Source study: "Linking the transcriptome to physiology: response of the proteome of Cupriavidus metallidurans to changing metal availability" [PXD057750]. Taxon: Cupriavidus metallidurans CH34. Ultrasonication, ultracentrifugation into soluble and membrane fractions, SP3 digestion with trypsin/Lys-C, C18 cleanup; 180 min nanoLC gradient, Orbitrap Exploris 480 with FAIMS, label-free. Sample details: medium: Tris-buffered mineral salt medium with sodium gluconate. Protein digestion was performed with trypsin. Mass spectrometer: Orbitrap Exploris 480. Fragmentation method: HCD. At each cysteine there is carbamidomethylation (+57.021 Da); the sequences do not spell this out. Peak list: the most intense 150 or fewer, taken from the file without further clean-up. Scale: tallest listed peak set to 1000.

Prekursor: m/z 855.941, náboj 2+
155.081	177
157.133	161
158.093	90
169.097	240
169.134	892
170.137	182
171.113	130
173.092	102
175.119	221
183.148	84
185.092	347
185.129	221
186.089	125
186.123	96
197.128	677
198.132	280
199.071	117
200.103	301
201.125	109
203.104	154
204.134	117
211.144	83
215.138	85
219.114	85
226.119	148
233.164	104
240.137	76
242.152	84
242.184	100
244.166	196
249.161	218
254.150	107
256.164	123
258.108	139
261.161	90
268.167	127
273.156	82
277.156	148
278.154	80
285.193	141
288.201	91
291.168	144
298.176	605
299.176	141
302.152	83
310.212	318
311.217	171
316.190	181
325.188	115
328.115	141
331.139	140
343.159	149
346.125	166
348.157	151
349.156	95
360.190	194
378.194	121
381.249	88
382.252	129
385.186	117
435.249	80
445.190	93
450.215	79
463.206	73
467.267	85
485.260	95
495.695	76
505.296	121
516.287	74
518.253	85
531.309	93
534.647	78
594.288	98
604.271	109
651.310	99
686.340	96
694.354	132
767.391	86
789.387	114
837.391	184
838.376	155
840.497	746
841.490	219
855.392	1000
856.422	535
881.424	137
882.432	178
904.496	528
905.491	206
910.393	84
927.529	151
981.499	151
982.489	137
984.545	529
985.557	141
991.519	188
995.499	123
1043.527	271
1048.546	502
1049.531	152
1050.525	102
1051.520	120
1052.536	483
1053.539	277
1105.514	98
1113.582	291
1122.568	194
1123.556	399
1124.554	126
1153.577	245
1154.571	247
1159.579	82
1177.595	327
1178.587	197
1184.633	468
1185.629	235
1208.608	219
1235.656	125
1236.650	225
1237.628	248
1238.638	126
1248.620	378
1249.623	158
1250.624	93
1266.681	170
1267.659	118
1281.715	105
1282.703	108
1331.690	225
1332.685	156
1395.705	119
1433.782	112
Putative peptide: TTLFAEGSPLTASM(+15.99)LR
Reliability: 99%
Also possible: none found
Mods: oxidation on M14
Theoretical neutral mass: 1709.8658 Da
Backbone bonds with an ion: 10 of 15
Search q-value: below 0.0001
Protein's organism: Cupriavidus metallidurans
Observed mass: 1709.867 Da
Order not shown by the fragments: P9-L10, T11-M14
Marked peaks: y1 at 175.12, y2 at 288.20, y6 at 694.35, y8 at 904.50, y9 at 991.52, y10 at 1048.55, y11 at 1177.60, y12 at 1248.62, y13 at 1395.71, b2 at 203.10, b3 at 316.19, y1-NH3 at 158.09, y8-CH4SO at 840.50, y9-CH4SO at 927.53, y10-CH4SO at 984.55, y11-H2O at 1159.58, y12-CH4SO at 1184.63, y13-CH4SO at 1331.69, b2-H2O at 185.09, b3-H2O at 298.18, b5-H2O at 516.29, b8-H2O at 789.39, internal AEG at 258.11, internal FAE at 348.16, y12-CH4SO 13C at 1185.63, y12 13C at 1249.62, y12 13C2 at 1250.62, y13-CH4SO 13C at 1332.69